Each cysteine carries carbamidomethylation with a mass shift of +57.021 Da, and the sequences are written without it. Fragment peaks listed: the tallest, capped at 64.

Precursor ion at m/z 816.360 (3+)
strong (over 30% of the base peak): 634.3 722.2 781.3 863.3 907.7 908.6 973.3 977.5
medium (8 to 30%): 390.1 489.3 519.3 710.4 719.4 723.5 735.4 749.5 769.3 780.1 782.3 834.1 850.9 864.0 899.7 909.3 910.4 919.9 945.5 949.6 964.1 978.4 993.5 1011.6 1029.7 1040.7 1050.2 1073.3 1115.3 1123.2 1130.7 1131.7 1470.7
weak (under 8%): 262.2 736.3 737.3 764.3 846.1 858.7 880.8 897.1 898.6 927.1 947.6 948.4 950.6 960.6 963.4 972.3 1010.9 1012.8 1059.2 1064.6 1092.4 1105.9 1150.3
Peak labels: y(2) = 262.2, y(3) = 390.1, y(8)^2+ = 489.3, y(4) = 519.3, y(5) = 634.3, b(6) = 722.2, y(6)-NH3 = 764.3, y(15)^2+ = 769.3, y(6) = 781.3, y(6) 13C = 782.3, b(17)^2+ = 834.1, y(17)^2+ = 863.3, b(18)-H2O^2+ = 898.6, b(18)^2+ = 907.7, y(18)^2+ = 919.9, y(8) = 977.5, y(8) 13C = 978.4, b(9) = 1011.6, b(20)^2+ = 1029.7, y(20)-H2O^2+ = 1050.2, y(20)^2+ = 1059.2, y(9) = 1064.6, y(21)^2+ = 1123.2, b(15) = 1470.7
First choice: AMQYDLSTTGGNSGSPVFN[+0.9840]EKNE, probability 0.95
Modified residues: deamidation on N19; Elemental formula: C102H155N27O41S; Calculated mass: 2446.0594 Da; Share of listed intensity explained: 54%; Cleavages seen: 13 of 22; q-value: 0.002; From protein: Glutamyl endopeptidase (sspA, P0C1U8); Position in protein: 225-247; Species: Staphylococcus aureus; Precursor neutral mass: 2446.058 Da; Order taken from the database: A1-M2, Y4-D5, S7-T8, G10-G14, P16-V17, N22-E23

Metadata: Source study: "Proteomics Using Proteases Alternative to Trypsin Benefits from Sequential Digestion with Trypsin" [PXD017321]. The sample originates from Schizosaccharomyces pombe OY26. The sample: strain: oy26; material: whole cell lysate; extract: in-gel digest with GluC. Digestion of the proteins employed Glu-C. Instrument used: LTQ Orbitrap Elite. Fragmentation used: CID. Fragments were measured at unit resolution, so match them within 0.5 m/z.